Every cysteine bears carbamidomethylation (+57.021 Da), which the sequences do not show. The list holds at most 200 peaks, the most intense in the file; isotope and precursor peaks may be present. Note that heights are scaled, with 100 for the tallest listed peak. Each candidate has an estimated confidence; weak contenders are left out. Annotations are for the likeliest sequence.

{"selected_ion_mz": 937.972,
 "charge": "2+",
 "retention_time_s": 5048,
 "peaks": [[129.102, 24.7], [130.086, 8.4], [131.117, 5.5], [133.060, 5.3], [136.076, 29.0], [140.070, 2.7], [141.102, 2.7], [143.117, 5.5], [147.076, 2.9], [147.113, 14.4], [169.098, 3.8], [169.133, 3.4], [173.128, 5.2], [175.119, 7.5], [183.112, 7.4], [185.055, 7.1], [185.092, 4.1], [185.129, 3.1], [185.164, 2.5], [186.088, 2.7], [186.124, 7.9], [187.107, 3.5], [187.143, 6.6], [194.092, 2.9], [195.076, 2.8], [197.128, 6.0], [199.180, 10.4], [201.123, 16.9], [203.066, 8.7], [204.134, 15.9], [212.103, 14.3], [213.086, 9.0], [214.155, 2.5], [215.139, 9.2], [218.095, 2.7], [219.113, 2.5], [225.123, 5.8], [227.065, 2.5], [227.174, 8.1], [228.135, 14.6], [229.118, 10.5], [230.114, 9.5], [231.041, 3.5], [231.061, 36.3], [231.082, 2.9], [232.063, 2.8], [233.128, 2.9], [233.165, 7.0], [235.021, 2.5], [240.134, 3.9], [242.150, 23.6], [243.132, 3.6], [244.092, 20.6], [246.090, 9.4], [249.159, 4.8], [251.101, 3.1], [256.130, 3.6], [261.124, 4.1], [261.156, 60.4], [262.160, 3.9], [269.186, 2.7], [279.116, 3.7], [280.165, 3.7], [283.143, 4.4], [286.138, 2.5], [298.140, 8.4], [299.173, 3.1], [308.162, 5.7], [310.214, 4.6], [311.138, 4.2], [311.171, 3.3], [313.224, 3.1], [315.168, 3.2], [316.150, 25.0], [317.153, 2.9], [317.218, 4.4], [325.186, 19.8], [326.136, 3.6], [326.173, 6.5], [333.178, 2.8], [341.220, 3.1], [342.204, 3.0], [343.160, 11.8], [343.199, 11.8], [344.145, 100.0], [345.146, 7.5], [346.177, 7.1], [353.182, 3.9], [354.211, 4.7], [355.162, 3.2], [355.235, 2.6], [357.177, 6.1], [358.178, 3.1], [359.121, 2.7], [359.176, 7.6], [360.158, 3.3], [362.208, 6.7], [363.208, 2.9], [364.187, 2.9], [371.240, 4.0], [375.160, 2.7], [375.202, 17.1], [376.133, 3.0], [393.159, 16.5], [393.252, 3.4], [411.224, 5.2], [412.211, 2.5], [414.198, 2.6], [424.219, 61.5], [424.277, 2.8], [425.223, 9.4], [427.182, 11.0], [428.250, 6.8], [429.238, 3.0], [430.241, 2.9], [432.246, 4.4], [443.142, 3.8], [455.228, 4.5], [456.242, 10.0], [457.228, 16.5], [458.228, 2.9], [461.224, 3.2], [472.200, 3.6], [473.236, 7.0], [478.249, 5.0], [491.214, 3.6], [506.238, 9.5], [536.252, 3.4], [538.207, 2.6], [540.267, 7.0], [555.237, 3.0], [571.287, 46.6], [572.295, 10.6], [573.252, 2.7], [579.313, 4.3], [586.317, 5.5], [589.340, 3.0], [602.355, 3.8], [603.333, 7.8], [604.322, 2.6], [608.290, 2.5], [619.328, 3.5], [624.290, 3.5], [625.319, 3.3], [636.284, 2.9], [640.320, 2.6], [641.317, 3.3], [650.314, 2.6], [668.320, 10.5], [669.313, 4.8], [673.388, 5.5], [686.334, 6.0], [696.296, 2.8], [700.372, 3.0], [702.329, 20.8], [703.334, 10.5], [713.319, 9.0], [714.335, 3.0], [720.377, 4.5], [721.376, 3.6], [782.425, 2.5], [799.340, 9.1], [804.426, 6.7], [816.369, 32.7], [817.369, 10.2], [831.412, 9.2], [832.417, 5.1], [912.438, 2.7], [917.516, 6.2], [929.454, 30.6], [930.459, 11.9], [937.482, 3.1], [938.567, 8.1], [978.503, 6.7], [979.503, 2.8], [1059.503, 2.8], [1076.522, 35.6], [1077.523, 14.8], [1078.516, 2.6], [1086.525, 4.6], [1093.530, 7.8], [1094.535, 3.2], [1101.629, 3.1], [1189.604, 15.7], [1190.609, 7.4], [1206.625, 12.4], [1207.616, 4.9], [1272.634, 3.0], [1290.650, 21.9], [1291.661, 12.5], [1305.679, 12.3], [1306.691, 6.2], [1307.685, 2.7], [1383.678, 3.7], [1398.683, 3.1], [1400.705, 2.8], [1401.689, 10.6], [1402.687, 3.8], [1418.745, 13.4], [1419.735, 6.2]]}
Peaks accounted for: 129.102 y1-H2O, 130.086 y1-NH3, 136.076 imm Y, 147.113 y1, 186.124 y2-H2O, 187.107 y2-NH3, 187.143 TL-CO internal, 197.128 TL-H2O internal, 199.180 IL-CO internal, 203.066 a2, 204.134 y2, 212.103 QT-H2O internal, 214.155 LQ-CO internal, 215.139 TL internal, 218.095 NM-CO internal, 227.174 IL internal, 228.135 LN internal, 230.114 QT internal, 231.061 b2, 232.063 b2 13C, 242.150 LQ internal, 246.090 NM internal, 261.156 y3, 262.160 y3 13C, 279.116 MF internal, 283.143 FY-CO internal, 311.138 FY internal, 316.150 a3, 317.153 a3 13C, 325.186 LQT-H2O internal, 326.136 b3-H2O, 342.204 DIL internal, 343.199 LQT internal, 344.145 b3, 345.146 b3 13C, 355.235 ILQ internal, 359.176 LNM internal, 362.208 TLF internal, 363.208 TLF internal 13C, 375.202 FLN internal, 393.159 NMF internal, 424.219 y4, 425.223 y4 13C, 457.228 b4, 458.228 b4 13C, 571.287 y5, 572.295 y5 13C, 668.320 b6-H2O, 669.313 b6-NH3, 686.334 b6, 702.329 y6, 703.334 y6 13C, 799.340 y7-NH3, 816.369 y7, 817.369 y7 13C, 929.454 y8, 930.459 y8 13C, 1059.503 y9-NH3, 1076.522 y9, 1077.523 y9 13C, 1189.604 y10, 1190.609 y10 13C, 1272.634 y11-H2O, 1290.650 y11, 1291.661 y11 13C, 1400.705 y12-H2O, 1401.689 y12-NH3, 1402.687 y12-NH3 13C
First choice: DDILQTLFLNMFYGGK
Confidence: 99%
Calculated monoisotopic mass: 1873.9284 Da
Explained intensity: 61%
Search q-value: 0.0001
Protein match: tRNA-cytidine(32) 2-sulfurtransferase (ttcA, Q8X8Q5)
Residues: 152-167
Observed mass: 1873.929 Da
Order taken from the database: none
Probable co-eluting peptide: DLGGLIVIDFIDMTPVR (2+, m/z 937.51): 175.119 y1, 229.118 b2, 286.138 b3, 343.160 b4, 371.240 y3, 456.242 b5, 978.503 y8, 1093.530 y9, 1305.679 y11

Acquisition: The sample derives from Escherichia coli. enzyme=trypsin. Mass spectrometer: Q Exactive. Fragmentation method: HCD.